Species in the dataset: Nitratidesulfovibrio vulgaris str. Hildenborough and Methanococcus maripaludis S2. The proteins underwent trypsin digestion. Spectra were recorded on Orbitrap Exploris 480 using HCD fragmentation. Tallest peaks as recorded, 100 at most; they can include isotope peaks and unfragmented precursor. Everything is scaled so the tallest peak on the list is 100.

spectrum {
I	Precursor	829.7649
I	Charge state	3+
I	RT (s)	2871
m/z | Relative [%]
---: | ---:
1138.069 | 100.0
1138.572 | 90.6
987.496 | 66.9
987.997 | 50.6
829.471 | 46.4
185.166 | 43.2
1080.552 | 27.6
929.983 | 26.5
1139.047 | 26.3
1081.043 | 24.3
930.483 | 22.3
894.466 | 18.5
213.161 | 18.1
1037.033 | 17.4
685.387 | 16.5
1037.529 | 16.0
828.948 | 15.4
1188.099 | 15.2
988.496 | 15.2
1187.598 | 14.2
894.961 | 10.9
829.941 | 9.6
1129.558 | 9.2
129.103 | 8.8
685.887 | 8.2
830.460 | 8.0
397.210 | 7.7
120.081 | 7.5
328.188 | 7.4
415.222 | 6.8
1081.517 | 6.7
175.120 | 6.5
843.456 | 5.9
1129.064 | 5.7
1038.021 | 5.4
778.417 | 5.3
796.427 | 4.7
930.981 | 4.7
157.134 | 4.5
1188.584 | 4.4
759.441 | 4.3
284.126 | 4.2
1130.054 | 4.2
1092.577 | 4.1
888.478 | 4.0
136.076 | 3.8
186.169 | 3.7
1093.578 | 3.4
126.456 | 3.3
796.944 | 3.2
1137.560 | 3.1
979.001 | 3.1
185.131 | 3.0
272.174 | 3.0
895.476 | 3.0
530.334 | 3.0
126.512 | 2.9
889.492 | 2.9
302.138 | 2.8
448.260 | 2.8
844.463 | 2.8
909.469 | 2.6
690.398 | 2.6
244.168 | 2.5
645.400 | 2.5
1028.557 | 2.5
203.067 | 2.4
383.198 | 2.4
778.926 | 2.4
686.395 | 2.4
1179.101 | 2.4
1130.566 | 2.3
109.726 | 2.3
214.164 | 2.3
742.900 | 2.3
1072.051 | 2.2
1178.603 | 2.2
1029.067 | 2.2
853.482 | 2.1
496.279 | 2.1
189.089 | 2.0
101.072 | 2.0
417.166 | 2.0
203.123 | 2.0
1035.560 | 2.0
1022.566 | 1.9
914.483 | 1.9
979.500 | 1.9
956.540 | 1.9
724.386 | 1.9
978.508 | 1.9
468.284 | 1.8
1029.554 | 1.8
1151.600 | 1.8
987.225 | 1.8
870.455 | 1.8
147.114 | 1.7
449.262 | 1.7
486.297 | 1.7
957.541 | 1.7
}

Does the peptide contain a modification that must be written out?
Negative.

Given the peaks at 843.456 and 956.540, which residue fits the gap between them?
Here the gap is 113.084, a match for leucine or isoleucine (L/I) with its residue mass of 113.084.

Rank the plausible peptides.
IVDSVDAMTADWARLPSELLER
P(correct): 99%
Alternative assignments: none

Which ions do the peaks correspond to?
[(175.120, "y1+"), (185.166, "a2+"), (186.169, "a2+ isotope"), (203.067, "internal-DS"), (213.161, "b2+"), (214.164, "b2+ isotope"), (284.126, "internal-VDS-H2O"), (302.138, "internal-VDS"), (328.188, "b3+"), (397.210, "b4-H2O+"), (415.222, "b4+"), (417.166, "internal-DSVD"), (496.279, "b5-H2O+"), (530.334, "y4+"), (685.387, "y11++"), (685.887, "y11++ isotope"), (686.395, "y11++ 2nd isotope"), (742.900, "y12++"), (778.417, "y13++"), (778.926, "y13++ isotope"), (843.456, "y7+"), (844.463, "y7+ isotope"), (894.466, "y15++"), (894.961, "y15++ isotope"), (929.983, "y16++"), (930.483, "y16++ isotope"), (930.981, "y16++ 2nd isotope"), (956.540, "y8+"), (957.541, "y8+ isotope"), (987.496, "y17++"), (987.997, "y17++ isotope"), (988.496, "y17++ 2nd isotope"), (1037.033, "y18++"), (1037.529, "y18++ isotope"), (1080.552, "y19++"), (1129.064, "y20-H2O++"), (1129.558, "y20-NH3++"), (1130.054, "y20-NH3++ isotope"), (1138.069, "y20++"), (1138.572, "y20++ isotope"), (1178.603, "y21-H2O++"), (1179.101, "y21-H2O++ isotope"), (1187.598, "y21++"), (1188.099, "y21++ isotope")]

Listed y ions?
y1, y4, y7, y8, y11, y12, y13, y15, y16, y17, y18, y19, y20 and y21.

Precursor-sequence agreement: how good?
The expected m/z is 829.7565, making the error +10.2 ppm.

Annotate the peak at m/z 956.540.
The ion at m/z 956.540 is y8+, corresponding to the last 8 residues (LPSELLER), charge 1+.